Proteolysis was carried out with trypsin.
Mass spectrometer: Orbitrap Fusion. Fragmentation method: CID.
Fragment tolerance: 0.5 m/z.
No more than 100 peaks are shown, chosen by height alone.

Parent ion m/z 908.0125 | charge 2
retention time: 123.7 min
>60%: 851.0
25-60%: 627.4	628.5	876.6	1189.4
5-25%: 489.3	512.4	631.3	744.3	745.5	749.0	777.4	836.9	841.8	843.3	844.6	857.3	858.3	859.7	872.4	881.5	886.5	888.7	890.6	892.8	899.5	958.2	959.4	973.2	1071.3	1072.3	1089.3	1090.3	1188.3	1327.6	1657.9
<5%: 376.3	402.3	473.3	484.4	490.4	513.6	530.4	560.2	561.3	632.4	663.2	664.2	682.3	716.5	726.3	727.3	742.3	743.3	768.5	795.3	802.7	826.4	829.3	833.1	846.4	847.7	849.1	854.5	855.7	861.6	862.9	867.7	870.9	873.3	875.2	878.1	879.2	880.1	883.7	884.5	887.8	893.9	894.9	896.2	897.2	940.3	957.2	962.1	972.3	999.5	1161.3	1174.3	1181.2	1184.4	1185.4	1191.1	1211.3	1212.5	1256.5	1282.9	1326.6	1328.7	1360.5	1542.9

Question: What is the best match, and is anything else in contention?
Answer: [+229.1629]-SGDAAIVDMVPGK[+229.1629]P
Confidence: confident, 99%

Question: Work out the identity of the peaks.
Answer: 473.3 = y2, 489.3 = b3, 490.4 = b3 iso1, 512.4 = y3-H2O, 530.4 = y3, 560.2 = b4, 561.3 = b4 iso1, 627.4 = y4, 631.3 = b5, 632.4 = b5 iso1, 744.3 = b6, 843.3 = b7, 851.0 = b13²⁺, 857.3 = y6, 940.3 = b8-H2O, 958.2 = b8, 972.3 = y7, 1089.3 = b9, 1188.3 = b10, 1326.6 = y11

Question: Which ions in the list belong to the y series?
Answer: y2, y3, y4, y6, y7 and y11.

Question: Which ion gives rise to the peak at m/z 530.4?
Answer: It is y3 at m/z 530.4: the last 3 residues (GKP), charge 1+.

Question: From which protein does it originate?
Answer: Elongation factor 1-alpha 1 (EEF1A1, P68104), residues 396 to 409; number of other genes with the same peptide: 1.

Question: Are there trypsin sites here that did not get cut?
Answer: No missed sites.